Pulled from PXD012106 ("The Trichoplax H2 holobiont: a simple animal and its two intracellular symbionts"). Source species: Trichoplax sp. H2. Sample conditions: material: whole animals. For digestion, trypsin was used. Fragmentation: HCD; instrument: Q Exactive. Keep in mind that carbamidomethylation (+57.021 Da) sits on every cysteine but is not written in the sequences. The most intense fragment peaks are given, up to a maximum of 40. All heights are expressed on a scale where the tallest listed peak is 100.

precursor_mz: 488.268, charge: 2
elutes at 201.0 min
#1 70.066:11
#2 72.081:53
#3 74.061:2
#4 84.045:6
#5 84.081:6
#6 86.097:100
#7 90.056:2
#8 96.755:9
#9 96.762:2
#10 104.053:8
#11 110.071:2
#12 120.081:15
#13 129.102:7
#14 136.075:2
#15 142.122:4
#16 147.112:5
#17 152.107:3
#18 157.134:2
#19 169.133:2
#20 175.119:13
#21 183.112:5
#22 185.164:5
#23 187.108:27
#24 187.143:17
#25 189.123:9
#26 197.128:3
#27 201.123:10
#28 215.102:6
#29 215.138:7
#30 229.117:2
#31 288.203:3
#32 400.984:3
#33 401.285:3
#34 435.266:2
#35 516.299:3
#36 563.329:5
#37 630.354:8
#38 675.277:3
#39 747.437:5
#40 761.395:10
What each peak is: {"y1": 175.119, "y2": 288.203, "y3": 401.285, "y5": 630.354, "y6": 761.395, "b2": 215.138, "b2-H2O": 197.128, "a2": 187.143, "internal DL-CO": 201.123, "internal DL": 229.117, "immonium T": 74.061, "immonium L/I": 86.097, "immonium M": 104.053}
Leading candidate: LTMNDLLR
How sure: 0.99
Formula: C41H74N12O13S
Theoretical neutral mass: 974.5219 Da
Matched intensity: 48%
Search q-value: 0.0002
Protein: EF-hand domain-containing protein (TRIADDRAFT_21712, B3RPL0)
Location: 380-387
Observed mass: 974.521 Da
Order taken from the database: L1-T2, N4-D5